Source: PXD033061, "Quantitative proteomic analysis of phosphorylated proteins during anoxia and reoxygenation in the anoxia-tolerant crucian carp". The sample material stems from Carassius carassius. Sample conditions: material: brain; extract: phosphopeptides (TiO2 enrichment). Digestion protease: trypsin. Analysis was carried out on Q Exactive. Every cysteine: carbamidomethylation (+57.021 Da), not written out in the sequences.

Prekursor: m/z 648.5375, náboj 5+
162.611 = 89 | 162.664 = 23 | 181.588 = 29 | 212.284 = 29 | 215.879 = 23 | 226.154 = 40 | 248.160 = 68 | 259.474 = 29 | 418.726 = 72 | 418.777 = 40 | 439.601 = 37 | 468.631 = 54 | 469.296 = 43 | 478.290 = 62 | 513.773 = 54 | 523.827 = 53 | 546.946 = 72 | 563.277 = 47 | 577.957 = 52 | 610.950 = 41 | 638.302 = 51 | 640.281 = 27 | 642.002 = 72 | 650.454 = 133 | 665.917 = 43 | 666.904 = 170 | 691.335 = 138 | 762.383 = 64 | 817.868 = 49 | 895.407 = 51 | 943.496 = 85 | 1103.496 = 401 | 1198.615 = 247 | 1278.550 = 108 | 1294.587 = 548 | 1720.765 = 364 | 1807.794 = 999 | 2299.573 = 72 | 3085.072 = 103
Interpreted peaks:
226.154,internal-KP
248.160,y2
563.277,y4
666.904,b12^2+
691.335,y6
762.383,y7
895.407,y17-H2O^2+
1103.496,y10
1720.765,y16
1807.794,y17
Likeliest peptide: KKPKPEVKPTQAVSSTDGKEPDEAGAWETK, 0.90
PTMs: none
Intensity explained: 50%
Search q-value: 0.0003
Protein: Metadherin a isoform X1 (mtdha, A0A6P6RHW9)
Residues the ladder does not order: K1-A12, S15-E20, P21-E23, G25-A26, W27-E28, T29-K30